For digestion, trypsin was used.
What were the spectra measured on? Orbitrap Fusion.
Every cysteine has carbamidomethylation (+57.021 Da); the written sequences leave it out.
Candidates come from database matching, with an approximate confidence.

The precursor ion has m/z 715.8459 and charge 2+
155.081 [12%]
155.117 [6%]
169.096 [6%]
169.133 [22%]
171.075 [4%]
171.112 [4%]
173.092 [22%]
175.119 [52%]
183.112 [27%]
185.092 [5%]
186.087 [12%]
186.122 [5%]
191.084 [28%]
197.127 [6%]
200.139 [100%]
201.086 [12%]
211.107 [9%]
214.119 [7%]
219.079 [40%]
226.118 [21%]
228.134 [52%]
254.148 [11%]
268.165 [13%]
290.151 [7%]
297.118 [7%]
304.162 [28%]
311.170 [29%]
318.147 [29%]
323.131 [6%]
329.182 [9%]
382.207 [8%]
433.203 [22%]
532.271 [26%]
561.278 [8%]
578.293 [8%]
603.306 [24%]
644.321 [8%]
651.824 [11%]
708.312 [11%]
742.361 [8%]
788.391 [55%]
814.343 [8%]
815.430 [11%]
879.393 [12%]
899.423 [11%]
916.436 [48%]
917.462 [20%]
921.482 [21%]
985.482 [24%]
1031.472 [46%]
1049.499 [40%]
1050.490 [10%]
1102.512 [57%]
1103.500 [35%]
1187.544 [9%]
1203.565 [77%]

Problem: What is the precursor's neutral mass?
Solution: 1429.677 Da, i.e. (m/z − 1.00728) × 2.

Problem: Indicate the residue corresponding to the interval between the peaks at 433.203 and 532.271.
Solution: Taking the difference yields 99.068, in agreement with valine (V), residue mass 99.068.

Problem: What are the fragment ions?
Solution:
175.119 → y1
304.162 → y2
433.203 → y3
532.271 → y4
603.306 → y5
788.391 → y7
916.436 → y8
1031.472 → y9
1102.512 → y10
1203.565 → y11
228.134 → b2
329.182 → b3
899.423 → b9
211.107 → b2-17
311.170 → b3-18
382.207 → b4-18
200.139 → a2
155.081 → TA-18 internal
171.112 → AV internal
173.092 → TA internal
186.087 → QG internal

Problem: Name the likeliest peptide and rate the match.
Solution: NLTADQGQAVEER, firm

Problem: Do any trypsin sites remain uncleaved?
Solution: It has none.

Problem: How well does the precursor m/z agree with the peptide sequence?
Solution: A theoretical m/z of 715.8471 puts the error at -1.7 ppm.

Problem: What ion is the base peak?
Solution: Identity of m/z 200.139: a2 - the first 2 residues (NL), charge 1+, minus CO.